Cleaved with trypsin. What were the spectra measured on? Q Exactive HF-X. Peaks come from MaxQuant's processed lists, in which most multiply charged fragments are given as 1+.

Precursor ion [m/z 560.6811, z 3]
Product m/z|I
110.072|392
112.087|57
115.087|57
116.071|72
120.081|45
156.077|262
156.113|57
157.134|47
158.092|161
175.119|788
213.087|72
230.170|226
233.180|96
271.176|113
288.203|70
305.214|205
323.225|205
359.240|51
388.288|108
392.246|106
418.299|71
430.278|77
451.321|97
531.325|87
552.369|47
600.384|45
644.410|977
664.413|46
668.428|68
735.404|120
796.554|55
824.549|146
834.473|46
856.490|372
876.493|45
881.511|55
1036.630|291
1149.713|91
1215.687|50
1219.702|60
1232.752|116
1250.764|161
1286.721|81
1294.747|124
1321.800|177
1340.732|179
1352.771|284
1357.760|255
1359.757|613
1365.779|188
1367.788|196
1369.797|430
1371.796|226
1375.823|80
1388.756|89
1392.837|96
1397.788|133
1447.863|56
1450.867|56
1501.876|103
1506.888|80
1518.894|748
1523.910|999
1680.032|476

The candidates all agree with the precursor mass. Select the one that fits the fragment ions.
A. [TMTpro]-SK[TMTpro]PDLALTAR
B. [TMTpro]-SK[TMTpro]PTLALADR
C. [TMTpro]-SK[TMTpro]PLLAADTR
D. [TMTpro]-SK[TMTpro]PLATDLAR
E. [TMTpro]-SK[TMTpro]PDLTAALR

E
Matched b and y fragment ions: 8 for A, 4 for B, 4 for C, 6 for D and 14 for E.

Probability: 99%
Identified fragments: [(112.087, "immonium R-NH3"), (158.092, "y1-NH3"), (175.119, "y1"), (271.176, "y2-NH3"), (288.203, "y2"), (305.214, "whole tag"), (359.240, "y3"), (392.246, "b1"), (430.278, "y4"), (531.325, "y5"), (644.410, "y6"), (796.554, "a2"), (824.549, "b2"), (856.490, "y8"), (1036.630, "b4"), (1149.713, "b5"), (1232.752, "b6-H2O"), (1250.764, "b6"), (1321.800, "b7"), (1392.837, "b8"), (1680.032, "precursor")]